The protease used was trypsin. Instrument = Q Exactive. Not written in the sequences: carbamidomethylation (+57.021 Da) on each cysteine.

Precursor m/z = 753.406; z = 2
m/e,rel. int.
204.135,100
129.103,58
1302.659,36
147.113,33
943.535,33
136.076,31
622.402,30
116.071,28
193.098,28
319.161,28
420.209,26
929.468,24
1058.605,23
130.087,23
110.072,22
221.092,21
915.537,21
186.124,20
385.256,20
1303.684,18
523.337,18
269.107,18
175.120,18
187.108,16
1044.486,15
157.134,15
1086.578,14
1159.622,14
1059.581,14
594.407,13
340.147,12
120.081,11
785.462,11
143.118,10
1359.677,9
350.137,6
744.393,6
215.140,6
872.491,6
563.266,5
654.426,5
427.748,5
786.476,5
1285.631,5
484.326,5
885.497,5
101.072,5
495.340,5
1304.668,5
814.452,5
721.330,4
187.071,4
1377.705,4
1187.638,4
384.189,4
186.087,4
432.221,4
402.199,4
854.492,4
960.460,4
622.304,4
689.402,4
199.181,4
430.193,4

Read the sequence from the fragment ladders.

For precursor m/z 753.406 and charge 2+: neutral mass 1504.797 Da.

y-ion ladder, read starting at the C-terminus, from H2O plus a proton (19.018):
y1 147.113: +128.095 = K
y2 204.135: +57.022 = G
y3 319.161: +115.026 = D
y4 420.209: +101.048 = T
y5 563.266: +143.057 = E(+14.02)
y7 721.330: +158.064 = a gap that could be A + S, or G + T
Difference between MH+ and the last y ion: 784.47 = a stretch of undetermined residues

Reading from the N-terminal end, the b series starts at a proton (1.007):
b(n) 523.337: +522.330 = a stretch of undetermined residues
b(n) 622.402: +99.065 = V
b(n) 785.462: +163.060 = Y
b(n) 872.491: +87.029 = S
b(n) 943.535: +71.044 = A
b(n) 1086.578: +143.043 = E(+14.02)
b(n) 1187.638: +101.060 = T
b(n) 1302.659: +115.021 = D
b(n) 1359.677: +57.018 = G
Remaining mass between the last b ion and MH+ - H2O: 128.12 = K

That gives <gap 522.330>VYSAE(+14.02)TDGK; these steps do not settle the rest.

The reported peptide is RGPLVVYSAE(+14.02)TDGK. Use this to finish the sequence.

522.330 Da is RGPLV, whose residues add up to 522.328.
Peptide mass: 1504.789 Da (calculated).

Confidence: 90%
Peak annotations:
y2 204.135
y1-H2O 129.103
b12 1302.659
y1 147.113
b9 943.535
imm. Y 136.076
b6 622.402
y3 319.161
y4 420.209
y1-NH3 130.087
a9 915.537
y2-H2O 186.124
b5 523.337
y2-NH3 187.108
b10 1086.578
a6 594.407
b7 785.462
b13 1359.677
prec-H2O++ 744.393
b8 872.491
y5 563.266
b8-H2O++ 427.748
b12-NH3 1285.631
a5 495.340
y7 721.330
b11 1187.638
y4-H2O 402.199
b8-H2O 854.492